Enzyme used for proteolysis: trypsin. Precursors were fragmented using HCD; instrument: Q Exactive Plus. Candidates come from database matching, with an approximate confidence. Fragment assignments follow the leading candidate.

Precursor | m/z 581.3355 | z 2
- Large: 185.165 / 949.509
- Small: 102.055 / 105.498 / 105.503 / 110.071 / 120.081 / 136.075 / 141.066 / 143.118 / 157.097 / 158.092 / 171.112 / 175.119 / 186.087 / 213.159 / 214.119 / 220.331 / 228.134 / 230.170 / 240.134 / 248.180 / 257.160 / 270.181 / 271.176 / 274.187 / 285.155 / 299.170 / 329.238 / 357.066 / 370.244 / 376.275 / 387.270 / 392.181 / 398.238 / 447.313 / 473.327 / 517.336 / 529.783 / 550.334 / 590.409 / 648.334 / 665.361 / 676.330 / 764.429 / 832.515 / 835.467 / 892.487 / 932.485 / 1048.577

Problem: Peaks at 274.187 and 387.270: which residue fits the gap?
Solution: Delta = 113.083; match: leucine or isoleucine (L/I) (residue mass 113.084).

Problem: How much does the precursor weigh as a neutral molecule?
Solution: 1160.656 Da, which is the difference m/z − 1.00728 multiplied by 2.

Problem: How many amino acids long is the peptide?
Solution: The peptide is 11 residues long.

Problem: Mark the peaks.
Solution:
y1 +R 175.119
y2 +V 274.187
y3 +L 387.270
y4 +Y 550.334
y5 +D 665.361
y6 +V 764.429
y7 +A 835.467
y8 +G 892.487
y9 +G 949.509
y10 +V 1048.577
b2 +LV 213.159
b3 +G 270.181
b5 +GA 398.238
y1-NH3 158.092
y2-NH3 257.160
y3-NH3 370.244
y5-NH3 648.334
y9-NH3 932.485
a2 185.165
AV-CO internal 143.118
VG internal 157.097
AV internal 171.112
GGA internal 186.087
VGG internal 214.119
GAV internal 228.134
VGGA internal 285.155
DYL internal 392.181
Y immonium 136.075

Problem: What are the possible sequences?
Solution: LVGGAVDYLVR
Probability: 0.99
Also possible: none

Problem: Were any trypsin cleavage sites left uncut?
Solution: It has none.

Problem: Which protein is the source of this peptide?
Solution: 6,7-dimethyl-8-ribityllumazine synthase (ribH, A0ABX6NGA3), residues 33 to 43.

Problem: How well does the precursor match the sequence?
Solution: Against the calculated m/z of 581.3350, the error is +0.9 ppm.

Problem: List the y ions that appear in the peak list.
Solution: y1, y2, y3, y4, y5, y6, y7, y8, y9 and y10.